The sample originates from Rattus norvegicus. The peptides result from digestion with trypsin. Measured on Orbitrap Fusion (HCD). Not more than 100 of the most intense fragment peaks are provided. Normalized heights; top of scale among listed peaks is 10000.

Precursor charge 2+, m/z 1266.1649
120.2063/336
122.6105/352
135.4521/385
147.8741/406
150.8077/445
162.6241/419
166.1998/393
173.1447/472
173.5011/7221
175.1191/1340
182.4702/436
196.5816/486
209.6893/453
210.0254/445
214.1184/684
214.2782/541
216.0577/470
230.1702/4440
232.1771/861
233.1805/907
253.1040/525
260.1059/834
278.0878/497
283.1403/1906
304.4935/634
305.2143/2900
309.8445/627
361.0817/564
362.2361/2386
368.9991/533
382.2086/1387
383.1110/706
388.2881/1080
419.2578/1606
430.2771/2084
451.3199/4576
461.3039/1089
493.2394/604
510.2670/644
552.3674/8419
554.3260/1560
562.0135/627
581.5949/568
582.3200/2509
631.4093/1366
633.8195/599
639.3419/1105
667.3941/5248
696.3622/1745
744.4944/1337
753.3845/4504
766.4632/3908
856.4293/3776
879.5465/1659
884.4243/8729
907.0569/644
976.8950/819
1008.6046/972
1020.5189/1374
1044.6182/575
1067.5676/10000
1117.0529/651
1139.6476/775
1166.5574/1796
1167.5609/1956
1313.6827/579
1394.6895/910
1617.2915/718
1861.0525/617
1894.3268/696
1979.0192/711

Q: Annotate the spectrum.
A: 451.3199 is y1 +K(+304.21); 552.3674 is y2 +T; 667.3941 is y3 +D; 766.4632 is y4 +V; 879.5465 is y5 +L; 362.2361 is b1 +(+304.21)-G; 419.2578 is b2 +G; 582.3200 is b3 +Y; 639.3419 is b4 +G; 696.3622 is b5 +G; 753.3845 is b6 +G; 884.4243 is b7 +M; 1166.5574 is b10 +PAN; 554.3260 is a3; 856.4293 is a7; 214.1184 is internal-NV; 260.1059 is internal-QM; 283.1403 is internal-PAN; 382.2086 is internal-PANV; 510.2670 is internal-PANVQ; 305.2143 is tag ion; 1167.5609 is b10 iso1

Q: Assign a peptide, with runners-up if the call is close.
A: (+304.21)-GGYGGGMPANVQMQLVDTK(+304.21) (99%)

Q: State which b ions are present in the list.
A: b1, b2, b3, b4, b5, b6, b7 and b10.

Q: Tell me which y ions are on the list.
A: y1, y2, y3, y4 and y5.

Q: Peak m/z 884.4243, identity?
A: Peak m/z 884.4243 -> b7: the first 7 residues (GGYGGGM), charge 1+.

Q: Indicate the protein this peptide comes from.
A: CDC42 small effector protein 2 (Cdc42se2, A1L1K4), residues 63 to 81 (other genes whose proteins hold it: 1).